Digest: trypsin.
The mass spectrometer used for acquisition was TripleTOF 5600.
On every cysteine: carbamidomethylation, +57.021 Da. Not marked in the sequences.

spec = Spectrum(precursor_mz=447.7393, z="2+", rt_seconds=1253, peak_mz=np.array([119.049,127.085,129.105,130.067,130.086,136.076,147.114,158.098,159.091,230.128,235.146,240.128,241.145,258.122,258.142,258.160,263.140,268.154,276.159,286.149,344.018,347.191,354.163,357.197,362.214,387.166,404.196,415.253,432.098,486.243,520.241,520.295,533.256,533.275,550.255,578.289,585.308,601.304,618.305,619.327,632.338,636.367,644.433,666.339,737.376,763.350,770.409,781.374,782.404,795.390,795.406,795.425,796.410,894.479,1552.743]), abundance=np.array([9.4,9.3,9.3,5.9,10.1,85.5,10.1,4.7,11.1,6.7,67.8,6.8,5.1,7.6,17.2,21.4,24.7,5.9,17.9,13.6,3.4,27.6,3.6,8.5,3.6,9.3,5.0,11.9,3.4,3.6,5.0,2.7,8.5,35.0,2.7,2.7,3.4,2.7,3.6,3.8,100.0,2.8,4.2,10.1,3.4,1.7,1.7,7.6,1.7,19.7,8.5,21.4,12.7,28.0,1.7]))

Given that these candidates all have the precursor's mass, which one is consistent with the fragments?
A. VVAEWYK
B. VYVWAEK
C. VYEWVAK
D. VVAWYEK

Chosen: B (VYVWAEK). The counts of b and y ions that match are 3 for A, 9 for B, 4 for C and 4 for D.

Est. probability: 99%
Fragment ions: 632.34 y5, 136.08 imm(Y), 235.15 a2, 533.28 y4, 894.48 parent, 347.19 y3, 263.14 b2, 276.16 y2, 258.14 y2-H2O, 159.09 imm(W), 147.11 y1, 130.09 y1-NH3, 387.17 int. WAE, 357.20 int. VWA, 795.41 y6, 619.33 b5, 362.21 b3